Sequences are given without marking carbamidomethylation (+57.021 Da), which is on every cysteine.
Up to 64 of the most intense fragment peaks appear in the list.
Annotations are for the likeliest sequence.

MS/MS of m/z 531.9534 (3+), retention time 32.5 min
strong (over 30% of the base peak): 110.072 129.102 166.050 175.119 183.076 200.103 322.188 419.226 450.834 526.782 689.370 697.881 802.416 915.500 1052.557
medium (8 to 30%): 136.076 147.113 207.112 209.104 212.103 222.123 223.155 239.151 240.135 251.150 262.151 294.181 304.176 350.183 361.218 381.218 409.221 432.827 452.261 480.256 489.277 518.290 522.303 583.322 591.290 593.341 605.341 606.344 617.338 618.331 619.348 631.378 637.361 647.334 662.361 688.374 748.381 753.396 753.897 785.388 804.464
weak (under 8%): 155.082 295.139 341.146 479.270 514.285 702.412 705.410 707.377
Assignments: 175.12 y1; 262.15 y2; 361.22 y3; 489.28 y4; 617.34 y5; 688.37 y6; 802.42 y7; 915.50 y8; 1052.56 y9; 526.78 y9++; 583.32 y10++; 662.36 y12++; 697.88 y13++; 200.10 b2; 785.39 y7-NH3; 689.37 y13-NH3++; 753.40 y14-NH3++; 183.08 b2-NH3; 341.15 b4-NH3; 480.26 b10-H2O++; 223.16 int. LH-CO; 251.15 int. LH; 322.19 int. ALH; 409.22 int. SALH; 110.07 immonium H; 753.90 y14-NH3++ M+1
Match: AQASALHLNAQQVSR - confident, 99%
Modified residues: none | Molecular formula: C66H112N24O22 | Calculated mass: 1592.8383 Da | Error: +0.0 ppm | Protein match: GPI ethanolamine phosphate transferase 3, catalytic subunit (PIGO, Q8TEQ8) | Species: Homo sapiens | Measured neutral mass: 1592.838 Da

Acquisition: The sample was sourced from Homo sapiens. Peptides were fragmented with HCD.